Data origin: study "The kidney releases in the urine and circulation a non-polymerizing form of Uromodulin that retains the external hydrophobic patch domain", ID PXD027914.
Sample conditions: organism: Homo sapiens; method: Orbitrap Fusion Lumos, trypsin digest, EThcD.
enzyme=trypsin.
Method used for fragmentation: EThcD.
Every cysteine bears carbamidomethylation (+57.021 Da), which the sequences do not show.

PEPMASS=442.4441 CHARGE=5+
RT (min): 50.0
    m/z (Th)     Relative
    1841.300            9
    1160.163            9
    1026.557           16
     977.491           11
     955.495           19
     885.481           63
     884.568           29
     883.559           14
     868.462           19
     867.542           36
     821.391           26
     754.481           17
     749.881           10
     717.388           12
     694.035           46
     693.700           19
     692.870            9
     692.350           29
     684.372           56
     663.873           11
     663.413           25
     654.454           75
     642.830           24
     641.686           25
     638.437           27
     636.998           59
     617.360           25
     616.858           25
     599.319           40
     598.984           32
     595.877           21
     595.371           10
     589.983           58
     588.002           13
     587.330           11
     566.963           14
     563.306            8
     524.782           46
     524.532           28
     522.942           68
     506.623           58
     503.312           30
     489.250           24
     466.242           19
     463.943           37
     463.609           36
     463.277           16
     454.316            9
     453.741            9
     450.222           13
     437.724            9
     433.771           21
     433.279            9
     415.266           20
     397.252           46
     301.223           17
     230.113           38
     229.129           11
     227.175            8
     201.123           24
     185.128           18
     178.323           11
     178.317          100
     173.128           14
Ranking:
* IGINAPKDVAVHREEIYQR, probability 99%
Calculated mass: 2207.1811 Da; Matched intensity: 41%; Backbone bonds with an ion: 12 of 18; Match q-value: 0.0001; Observed mass: 2207.184 Da; Stretches of unproven order: G2-I3, A5-K7, D8-V9, A10-H12
Labelled peaks:
301.223: c3
415.266: c4
450.222: z3
463.277: c9^2
463.609: c13^3
463.943: c13^3 iso1
466.242: y3
489.250: z7^2
506.623: c14^3
563.306: z4
587.330: c16^3
598.984: z15^3
599.319: z15^3 iso1
616.858: c12^2
617.360: c12^2 iso1
636.998: z16^3
641.686: c17^3
642.830: z10^2
684.372: c18^3
692.350: z5
693.700: z18^3
694.035: z18^3 iso1
749.881: z12^2
821.391: z6
977.491: z7